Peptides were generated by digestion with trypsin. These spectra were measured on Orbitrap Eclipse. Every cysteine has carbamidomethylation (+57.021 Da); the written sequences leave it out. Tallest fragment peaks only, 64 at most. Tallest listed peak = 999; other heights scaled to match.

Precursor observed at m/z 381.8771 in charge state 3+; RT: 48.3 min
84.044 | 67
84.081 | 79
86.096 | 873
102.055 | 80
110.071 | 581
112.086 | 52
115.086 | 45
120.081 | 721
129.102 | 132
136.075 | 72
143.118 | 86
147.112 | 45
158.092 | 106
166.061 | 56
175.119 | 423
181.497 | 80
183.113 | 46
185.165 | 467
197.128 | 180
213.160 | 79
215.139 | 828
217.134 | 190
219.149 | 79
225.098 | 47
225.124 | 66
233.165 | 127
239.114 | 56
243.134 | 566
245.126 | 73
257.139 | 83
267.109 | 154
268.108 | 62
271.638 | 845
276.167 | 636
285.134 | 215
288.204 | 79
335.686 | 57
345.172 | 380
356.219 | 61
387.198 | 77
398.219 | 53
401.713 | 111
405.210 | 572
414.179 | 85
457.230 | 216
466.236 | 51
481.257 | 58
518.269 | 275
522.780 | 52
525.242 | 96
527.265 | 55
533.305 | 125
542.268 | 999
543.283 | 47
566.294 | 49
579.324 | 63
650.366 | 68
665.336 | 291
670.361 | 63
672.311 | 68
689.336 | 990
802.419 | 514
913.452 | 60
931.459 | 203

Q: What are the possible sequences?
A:
* VLELFHETR | 99%

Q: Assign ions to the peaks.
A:
E-H2O immonium	84.044
L/I immonium	86.096
E immonium	102.055
H immonium	110.071
R-NH3 immonium	112.086
F immonium	120.081
y1-NH3	158.092
y1	175.119
a2	185.165
b2	213.160
int LE-CO	215.139
int LE-H2O	225.124
int HE-CO	239.114
int LE	243.134
int FH-CO	257.139
int HE	267.109
y4²⁺	271.638
y2	276.167
int FH	285.134
y5²⁺	345.172
int LEL	356.219
y3-H2O	387.198
int LFH	398.219
y6²⁺	401.713
y3	405.210
int FHE	414.179
y7-H2O²⁺	457.230
y7²⁺	466.236
y8²⁺	522.780
y4-NH3	525.242
int ELFH	527.265
y4	542.268
y5-NH3	672.311
y5	689.336
y6	802.419
y7-H2O	913.452
y7	931.459

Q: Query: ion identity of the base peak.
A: m/z 542.268: y4, the last 4 residues (HETR), charge 1+.

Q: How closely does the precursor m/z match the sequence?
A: Referenced to the computed m/z of 381.8767, the error is +0.9 ppm.